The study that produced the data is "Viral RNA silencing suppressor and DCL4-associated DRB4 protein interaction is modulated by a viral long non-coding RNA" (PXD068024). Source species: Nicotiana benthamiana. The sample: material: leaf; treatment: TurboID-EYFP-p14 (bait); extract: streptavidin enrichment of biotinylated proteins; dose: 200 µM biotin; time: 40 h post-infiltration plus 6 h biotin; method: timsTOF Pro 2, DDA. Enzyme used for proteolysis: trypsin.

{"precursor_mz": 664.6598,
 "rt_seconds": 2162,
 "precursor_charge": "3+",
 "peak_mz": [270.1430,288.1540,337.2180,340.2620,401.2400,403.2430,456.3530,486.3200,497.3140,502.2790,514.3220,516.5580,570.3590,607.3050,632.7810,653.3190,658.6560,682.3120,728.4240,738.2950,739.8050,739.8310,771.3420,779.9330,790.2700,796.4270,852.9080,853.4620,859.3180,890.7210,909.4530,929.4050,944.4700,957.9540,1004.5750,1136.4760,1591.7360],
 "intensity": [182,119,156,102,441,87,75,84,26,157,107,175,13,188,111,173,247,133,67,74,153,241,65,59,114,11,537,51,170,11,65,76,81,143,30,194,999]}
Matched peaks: 738.2950 -> y6, 1136.4760 -> y9, 632.7810 -> y10^2, 682.3120 -> y11^2, 739.8310 -> y12^2, 1591.7360 -> y13, 852.9080 -> y14^2, 909.4530 -> y15^2, 288.1540 -> b3, 401.2400 -> b4, 514.3220 -> b5, 728.4240 -> b7, 944.4700 -> y16-17^2, 270.1430 -> b3-18, 658.6560 -> parent-18^3, 340.2620 -> internal ILL
Leading candidate: SSILLDVKPWDDETDMK - secure, 99%
Modifications: none | Monoisotopic mass: 1990.9558 Da | Precursor error: +0.9 ppm | Intensity explained: 65% | Observed mass: 1990.958 Da | Residues the ladder does not order: P9-D11, D12-K17